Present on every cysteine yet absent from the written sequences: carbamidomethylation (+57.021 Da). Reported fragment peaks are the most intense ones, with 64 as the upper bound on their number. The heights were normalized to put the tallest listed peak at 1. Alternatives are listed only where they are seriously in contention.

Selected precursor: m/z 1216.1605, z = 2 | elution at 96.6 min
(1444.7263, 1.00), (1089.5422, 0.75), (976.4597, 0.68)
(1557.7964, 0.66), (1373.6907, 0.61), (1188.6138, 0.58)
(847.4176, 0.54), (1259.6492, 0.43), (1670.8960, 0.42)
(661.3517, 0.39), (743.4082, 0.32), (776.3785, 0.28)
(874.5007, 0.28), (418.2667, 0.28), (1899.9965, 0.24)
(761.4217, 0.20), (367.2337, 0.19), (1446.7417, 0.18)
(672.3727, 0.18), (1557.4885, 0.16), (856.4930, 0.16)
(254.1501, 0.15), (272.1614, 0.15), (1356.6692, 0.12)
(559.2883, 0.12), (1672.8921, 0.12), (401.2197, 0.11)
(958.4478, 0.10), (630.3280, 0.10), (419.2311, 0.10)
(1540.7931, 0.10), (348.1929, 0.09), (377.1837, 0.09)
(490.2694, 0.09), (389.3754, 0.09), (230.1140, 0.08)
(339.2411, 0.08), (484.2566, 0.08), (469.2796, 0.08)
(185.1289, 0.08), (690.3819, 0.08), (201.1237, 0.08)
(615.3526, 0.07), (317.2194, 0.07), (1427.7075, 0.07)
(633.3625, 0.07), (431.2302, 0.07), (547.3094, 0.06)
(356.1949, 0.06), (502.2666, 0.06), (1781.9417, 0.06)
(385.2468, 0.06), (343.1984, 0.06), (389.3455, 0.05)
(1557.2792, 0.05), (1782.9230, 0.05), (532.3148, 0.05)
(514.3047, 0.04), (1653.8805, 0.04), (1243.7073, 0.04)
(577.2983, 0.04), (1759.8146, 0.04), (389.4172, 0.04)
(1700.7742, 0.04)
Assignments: 317.2194 y3; 418.2667 y4; 547.3094 y5; 661.3517 y6; 776.3785 y7; 847.4176 y8; 976.4597 y9; 1089.5422 y10; 1188.6138 y11; 1259.6492 y12; 630.3280 y12^2+; 1373.6907 y13; 1444.7263 y14; 1670.8960 y16; 1899.9965 y18; 185.1289 b2; 272.1614 b3; 385.2468 b4; 532.3148 b5; 633.3625 b6; 761.4217 b7; 874.5007 b8; 1243.7073 b12; 958.4478 y9-18; 1356.6692 y13-17; 1427.7075 y14-17; 1540.7931 y15-17; 1653.8805 y16-17; 1781.9417 y17-17; 254.1501 b3-18; 367.2337 b4-18; 514.3047 b5-18; 615.3526 b6-18; 743.4082 b7-18; 856.4930 b8-18; 201.1237 IS internal; 230.1140 TQ internal; 343.1984 TQI internal; 348.1929 SLF internal; 356.1949 ANAV internal; 377.1837 FTQ internal; 490.2694 LFTQ internal
Possible peptides:
1) AISLFTQIIANAVIEADNETGLK (0.99)
Modified residues: none; Molecular formula: C108H179N27O36; Calculated mass: 2430.3006 Da; Mass error: +2.4 ppm; Share of listed intensity explained: 79%; Backbone bonds with an ion: 19 of 22; Residues the ladder does not order: A1-I2, G21-K23

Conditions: Sample conditions: organism: Treponema phagedenis; material: cell pellet. The proteins underwent trypsin digestion. The peptides were measured on Q Exactive.